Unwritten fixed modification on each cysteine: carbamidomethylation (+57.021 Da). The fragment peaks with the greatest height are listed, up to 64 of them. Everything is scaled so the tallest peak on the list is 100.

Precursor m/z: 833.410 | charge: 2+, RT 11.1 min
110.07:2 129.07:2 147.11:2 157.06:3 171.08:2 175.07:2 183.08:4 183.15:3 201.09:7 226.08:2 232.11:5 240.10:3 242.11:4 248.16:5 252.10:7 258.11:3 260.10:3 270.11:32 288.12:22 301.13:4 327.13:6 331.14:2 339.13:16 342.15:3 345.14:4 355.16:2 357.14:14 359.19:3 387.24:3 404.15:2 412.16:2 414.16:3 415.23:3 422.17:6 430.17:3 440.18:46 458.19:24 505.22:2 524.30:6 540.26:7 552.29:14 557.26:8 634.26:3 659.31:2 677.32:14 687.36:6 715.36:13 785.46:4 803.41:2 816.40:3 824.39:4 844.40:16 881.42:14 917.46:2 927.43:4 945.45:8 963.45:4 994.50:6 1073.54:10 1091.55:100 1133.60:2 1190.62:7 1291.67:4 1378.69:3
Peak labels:
147.11 y1+
248.16 y2+
540.26 y4+
677.32 y5+
824.39 y6+
881.42 y7+
994.50 y8+
1091.55 y9+
1190.62 y10+
1291.67 y11+
1378.69 y12+
201.09 b2+
288.12 b3+
359.19 y3-H2O+
659.31 y5-H2O+
1073.54 y9-H2O+
183.08 b2-H2O+
270.11 b3-H2O+
357.14 b4-H2O+
458.19 b5-H2O+
557.26 b6-H2O+
157.06 internal-SS-H2O
175.07 internal-SS
301.13 internal-HY
342.15 internal-GFH
412.16 internal-HYE-H2O
415.23 internal-PLGF
430.17 internal-HYE
505.22 internal-GFHY
552.29 internal-PLGFH
715.36 internal-PLGFHY
110.07 imm(H)
Peptide call: (ac)-ASSSTVPLGFHYETK
Chance of being right: 0.99
Mods: acetylation on the N-terminus | Calculated monoisotopic mass: 1664.8046 Da | Explained intensity: 65% | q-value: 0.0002 | Residues whose order the peaks leave open: A1-S2, Y12-E13

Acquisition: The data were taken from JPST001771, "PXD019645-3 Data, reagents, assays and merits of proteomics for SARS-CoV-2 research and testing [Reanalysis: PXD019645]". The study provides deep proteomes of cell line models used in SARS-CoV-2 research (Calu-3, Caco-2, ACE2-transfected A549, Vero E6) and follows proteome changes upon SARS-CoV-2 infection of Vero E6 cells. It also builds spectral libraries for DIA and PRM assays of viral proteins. Conditions of this sample: material: cells. Proteolysis: trypsin. Spectrometer: Orbitrap Fusion Lumos.